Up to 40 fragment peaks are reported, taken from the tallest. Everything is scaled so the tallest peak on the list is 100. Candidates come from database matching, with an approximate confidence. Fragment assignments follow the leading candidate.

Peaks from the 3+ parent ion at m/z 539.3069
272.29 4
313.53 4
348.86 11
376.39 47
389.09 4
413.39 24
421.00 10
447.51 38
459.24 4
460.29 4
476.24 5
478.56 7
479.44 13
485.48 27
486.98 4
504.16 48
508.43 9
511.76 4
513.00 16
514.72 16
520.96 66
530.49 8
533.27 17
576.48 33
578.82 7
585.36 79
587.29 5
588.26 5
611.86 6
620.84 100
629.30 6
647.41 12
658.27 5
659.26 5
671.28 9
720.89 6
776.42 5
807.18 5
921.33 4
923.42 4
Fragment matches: [(620.84, "b11²⁺"), (585.36, "b10²⁺"), (520.96, "b9²⁺"), (376.39, "y1"), (447.51, "y2"), (576.48, "y3"), (485.48, "b8²⁺"), (647.41, "y4"), (421.00, "b7²⁺"), (508.43, "y8²⁺"), (530.49, "b3"), (776.42, "y5")]
Assignment: K(+229.16)GDAPAAEAEAK(+229.16)
Confidence: likely, 65%
Other candidates: (+229.16)-KGDAPAAEAEAK(+229.16) (unlikely, 30%)
The site of the modification is ambiguous.
Protein: Neuromodulin (Gap43, P06837)
Location: 56-67
Precursor neutral mass: 1614.899 Da

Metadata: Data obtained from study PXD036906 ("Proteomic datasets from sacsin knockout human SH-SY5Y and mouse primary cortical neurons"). The biological material was derived from Mus musculus. Proteolysis was carried out with trypsin. MS/MS fragmentation: CID. Fragment tolerance: 0.5 m/z.